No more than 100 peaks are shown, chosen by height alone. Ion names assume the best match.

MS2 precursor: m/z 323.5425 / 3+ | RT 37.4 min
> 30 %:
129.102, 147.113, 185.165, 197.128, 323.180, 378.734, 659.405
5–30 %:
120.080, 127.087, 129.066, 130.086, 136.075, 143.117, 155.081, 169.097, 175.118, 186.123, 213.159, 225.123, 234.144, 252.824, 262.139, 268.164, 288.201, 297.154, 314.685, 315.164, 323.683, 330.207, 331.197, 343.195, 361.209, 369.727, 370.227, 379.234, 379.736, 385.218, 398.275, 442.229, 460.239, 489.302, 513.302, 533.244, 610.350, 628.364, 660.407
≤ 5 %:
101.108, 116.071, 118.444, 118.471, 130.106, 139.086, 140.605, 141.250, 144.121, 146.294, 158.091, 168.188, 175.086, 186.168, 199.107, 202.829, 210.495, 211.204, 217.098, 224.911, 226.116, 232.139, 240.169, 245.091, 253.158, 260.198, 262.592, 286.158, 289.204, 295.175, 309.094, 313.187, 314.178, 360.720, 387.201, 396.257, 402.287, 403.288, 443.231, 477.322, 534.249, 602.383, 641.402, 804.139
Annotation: 101.108 = imm. K, 129.102 = y1-H2O, 130.086 = y1-NH3, 130.106 = y1-H2O 13C, 147.113 = y1, 185.165 = a2, 186.168 = a2 13C, 213.159 = b2, 252.824 = y7(3+), 253.158 = y7(3+) 13C, 262.139 = y2, 268.164 = int. PGI, 330.207 = y6(2+), 343.195 = y3-H2O, 361.209 = y3, 369.727 = y7-H2O(2+), 370.227 = y7-H2O(2+) 13C, 378.734 = y7(2+), 379.234 = y7(2+) 13C, 379.736 = y7(2+) 13C2, 396.257 = int. PGIK, 398.275 = int. GIKV, 489.302 = y4, 602.383 = y5, 610.350 = int. PGIKVD, 641.402 = y6-H2O, 659.405 = y6, 660.407 = y6 13C
Peptide: IVPGIKVDK
Confidence in the match: almost certain
Runners-up: none in contention
Backbone bonds with an ion: 7 of 8
Species: Marchantia polymorpha
Stretches of unproven order: I1-V2

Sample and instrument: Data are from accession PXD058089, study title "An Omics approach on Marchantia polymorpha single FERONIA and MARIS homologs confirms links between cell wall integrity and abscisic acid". The sample material stems from Marchantia polymorpha. Experimental condition: run type: fraction series; material: thallus with rhizoids; pooled conditions: Tak-1, Tak-2, Mpfer-1, Mpmri-1; extract: strong cation exchange fractionation; fraction: SCX fraction 7. The digestion used trypsin. Instrument and fragmentation method: Q Exactive Plus, HCD.